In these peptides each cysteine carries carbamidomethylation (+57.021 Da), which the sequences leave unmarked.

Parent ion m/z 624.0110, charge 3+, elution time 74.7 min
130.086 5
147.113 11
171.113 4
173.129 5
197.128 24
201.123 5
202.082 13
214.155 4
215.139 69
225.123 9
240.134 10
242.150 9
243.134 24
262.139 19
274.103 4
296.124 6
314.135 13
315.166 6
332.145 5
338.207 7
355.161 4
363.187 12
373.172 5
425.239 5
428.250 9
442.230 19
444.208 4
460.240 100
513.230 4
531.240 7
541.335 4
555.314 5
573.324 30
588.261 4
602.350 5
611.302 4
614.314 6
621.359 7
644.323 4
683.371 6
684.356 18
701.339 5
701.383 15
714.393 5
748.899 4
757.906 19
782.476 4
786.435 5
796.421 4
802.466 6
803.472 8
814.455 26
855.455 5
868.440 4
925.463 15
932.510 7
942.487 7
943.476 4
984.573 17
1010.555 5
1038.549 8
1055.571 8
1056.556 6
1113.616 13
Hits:
1. ELLSGEKEGLIQLPTDK	0.99
Molecular formula: C82H140N20O29
Calculated mass: 1869.0095 Da
Share of listed intensity explained: 74%
Protein: L-ascorbate peroxidase (KK1_022085, A0A151TN35)
Organism: Cajanus cajan
Neutral mass: 1869.011 Da
Ion assignments:
130.086 → y1-NH3
147.113 → y1
171.113 → GL internal
173.129 → LS-CO internal
201.123 → LS internal
214.155 → IQ-CO internal
215.139 → a2
225.123 → b2-H2O
242.150 → IQ internal
243.134 → b2
262.139 → y2
274.103 → SGE internal
296.124 → PTD-H2O internal
314.135 → PTD internal
315.166 → GEK internal
338.207 → b3-H2O
363.187 → y3
425.239 → b4-H2O
428.250 → KEGL internal
442.230 → y4-H2O
444.208 → GEKE internal
460.240 → y4
555.314 → y5-H2O
573.324 → y5
611.302 → b6-H2O
621.359 → y11++
683.371 → y6-H2O
684.356 → y6-NH3
701.383 → y6
714.393 → y13++
748.899 → y14-H2O++
757.906 → y14++
868.440 → b8-H2O
925.463 → b9-H2O
943.476 → b9
984.573 → y9
1038.549 → b10-H2O
1056.556 → b10
1113.616 → y10

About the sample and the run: Taxonomy: Cajanus cajan. The sample: material: leaf. The peptides result from digestion with trypsin. The mass spectrometer was Q Exactive HF.